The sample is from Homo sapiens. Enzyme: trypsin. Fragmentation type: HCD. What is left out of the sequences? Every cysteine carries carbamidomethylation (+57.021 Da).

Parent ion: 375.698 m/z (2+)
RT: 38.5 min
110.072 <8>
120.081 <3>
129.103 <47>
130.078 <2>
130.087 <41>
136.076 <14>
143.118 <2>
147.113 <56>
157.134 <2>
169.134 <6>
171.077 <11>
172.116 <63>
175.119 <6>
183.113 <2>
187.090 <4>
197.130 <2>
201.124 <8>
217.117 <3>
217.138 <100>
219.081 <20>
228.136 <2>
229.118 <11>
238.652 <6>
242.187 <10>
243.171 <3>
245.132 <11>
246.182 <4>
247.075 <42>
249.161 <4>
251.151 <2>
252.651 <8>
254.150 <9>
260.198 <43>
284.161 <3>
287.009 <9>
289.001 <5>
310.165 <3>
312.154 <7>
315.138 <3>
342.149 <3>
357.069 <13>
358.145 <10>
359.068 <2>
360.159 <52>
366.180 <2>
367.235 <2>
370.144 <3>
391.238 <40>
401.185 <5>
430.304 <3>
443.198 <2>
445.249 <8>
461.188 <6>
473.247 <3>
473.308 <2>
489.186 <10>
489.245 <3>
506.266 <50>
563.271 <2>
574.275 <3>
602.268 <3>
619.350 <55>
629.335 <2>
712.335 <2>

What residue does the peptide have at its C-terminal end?
Lysine (K).

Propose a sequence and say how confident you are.
MLDMLK
Probability: 98%

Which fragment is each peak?
y1-H2O+ (129.10), y1-NH3+ (130.09), y1+ (147.11), int. LD-CO (201.12), a2+ (217.14), int. DM-CO (219.08), int. LD (229.12), y2-H2O+ (242.19), y2-NH3+ (243.17), b2+ (245.13), int. DM (247.08), y2+ (260.20), b3-H2O+ (342.15), b3+ (360.16), y3+ (391.24), int. LDML (473.25), y4+ (506.27), y5+ (619.35)